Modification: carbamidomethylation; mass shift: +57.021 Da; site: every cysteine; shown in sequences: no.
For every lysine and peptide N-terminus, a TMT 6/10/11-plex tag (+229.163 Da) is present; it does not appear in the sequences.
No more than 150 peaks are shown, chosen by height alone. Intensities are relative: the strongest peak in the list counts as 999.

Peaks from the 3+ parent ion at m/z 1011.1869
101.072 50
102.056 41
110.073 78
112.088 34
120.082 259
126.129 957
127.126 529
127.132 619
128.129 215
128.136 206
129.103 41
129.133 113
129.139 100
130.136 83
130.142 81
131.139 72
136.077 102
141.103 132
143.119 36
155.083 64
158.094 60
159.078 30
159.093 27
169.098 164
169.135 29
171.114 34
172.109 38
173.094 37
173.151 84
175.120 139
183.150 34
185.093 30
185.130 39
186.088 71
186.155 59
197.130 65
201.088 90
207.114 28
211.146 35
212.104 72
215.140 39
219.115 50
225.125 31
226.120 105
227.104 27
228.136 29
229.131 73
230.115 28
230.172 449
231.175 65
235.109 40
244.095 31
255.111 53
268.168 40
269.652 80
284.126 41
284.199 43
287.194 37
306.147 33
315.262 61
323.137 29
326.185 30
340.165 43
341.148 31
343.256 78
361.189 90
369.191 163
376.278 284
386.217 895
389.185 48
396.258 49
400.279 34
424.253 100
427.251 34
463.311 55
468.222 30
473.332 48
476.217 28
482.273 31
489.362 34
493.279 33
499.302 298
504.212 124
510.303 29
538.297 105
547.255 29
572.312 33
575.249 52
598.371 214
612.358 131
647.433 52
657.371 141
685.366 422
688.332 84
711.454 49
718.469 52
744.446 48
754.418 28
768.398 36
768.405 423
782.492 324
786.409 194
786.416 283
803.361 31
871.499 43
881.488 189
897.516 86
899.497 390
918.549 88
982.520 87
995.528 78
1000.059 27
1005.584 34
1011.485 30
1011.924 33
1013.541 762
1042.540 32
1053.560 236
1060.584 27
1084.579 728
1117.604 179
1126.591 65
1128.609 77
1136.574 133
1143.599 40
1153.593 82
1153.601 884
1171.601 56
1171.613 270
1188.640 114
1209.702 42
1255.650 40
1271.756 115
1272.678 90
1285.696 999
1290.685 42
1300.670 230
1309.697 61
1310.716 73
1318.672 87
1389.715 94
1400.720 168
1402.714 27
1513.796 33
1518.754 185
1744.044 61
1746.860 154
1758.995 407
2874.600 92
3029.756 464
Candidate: GHNFTLNASFAEIDPAGYDALVIPGGR
Estimated confidence: confident, 99%
Modified residues: only the fixed ones
Precursor mass error: -0.4 ppm
Explained intensity: 70%
Bonds covered: 24 of 26
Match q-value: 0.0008
Protein: DJ-1/PfpI family protein (thiJ, Q0KEM7)
Location: 63-89
Species: Cupriavidus necator
Residues whose order the peaks leave open: P24-G26
Peak identities: 175.120 y1, 386.217 y4, 499.302 y5, 598.371 y6, 711.454 y7, 782.492 y8, 897.516 y9, 1060.584 y10, 1117.604 y11, 1188.640 y12, 1285.696 y13, 1400.720 y14, 1513.796 y15, 287.194 b1, 424.253 b2, 538.297 b3, 269.652 b3++, 685.366 b4, 786.409 b5, 899.497 b6, 1013.541 b7, 1084.579 b8, 1171.601 b9, 1318.672 b10, 1389.715 b11, 1518.754 b12, 1746.860 b14, 158.094 y1-NH3, 369.191 y4-NH3, 482.273 y5-NH3, 1171.613 y12-NH3, 768.398 b5-H2O, 881.488 b6-H2O, 995.528 b7-H2O, 1153.593 b9-H2O, 1300.670 b10-H2O, 396.258 a2, 510.303 a3, 657.371 a4, 871.499 a6, 1290.685 a10, 141.103 internal-PA-CO, 155.083 internal-PG, 159.078 internal-AS, 169.098 internal-PA, 173.094 internal-AE-CO, 183.150 internal-IP-CO, 185.130 internal-AL, 186.088 internal-NA, 197.130 internal-TL-H2O, 201.088 internal-AE, 207.114 internal-SF-CO, 211.146 internal-IP, 212.104 internal-PGG, 215.140 internal-TL, 219.115 internal-FA, 226.120 internal-PAG, 228.136 internal-LN, 235.109 internal-SF, 268.168 internal-IPG, 284.126 internal-DPA, 284.199 internal-ALV, 306.147 internal-ASF, 341.148 internal-DPAG, 389.185 internal-PAGY, 504.212 internal-PAGYD, 575.249 internal-PAGYDA, 102.056 immonium E, 110.073 immonium H, 112.088 immonium R-NH3, 120.082 immonium F, 136.077 immonium Y, 230.172 whole tag, 126.129 reporter, 127.126 reporter, 127.132 reporter, 128.129 reporter, 128.136 reporter, 129.133 reporter, 129.139 reporter, 130.136 reporter, 130.142 reporter, 131.139 reporter, 231.175 whole tag M+1

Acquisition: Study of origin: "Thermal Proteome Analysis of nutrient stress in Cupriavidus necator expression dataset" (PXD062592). Species sampled: Cupriavidus necator H16. Sample details: strain: H16; material: cells. Digestion was done with trypsin. The instrument in this experiment was Q Exactive. These are deconvoluted peaks, so an ion of higher charge, the precursor included, can appear at its 1+ m/z.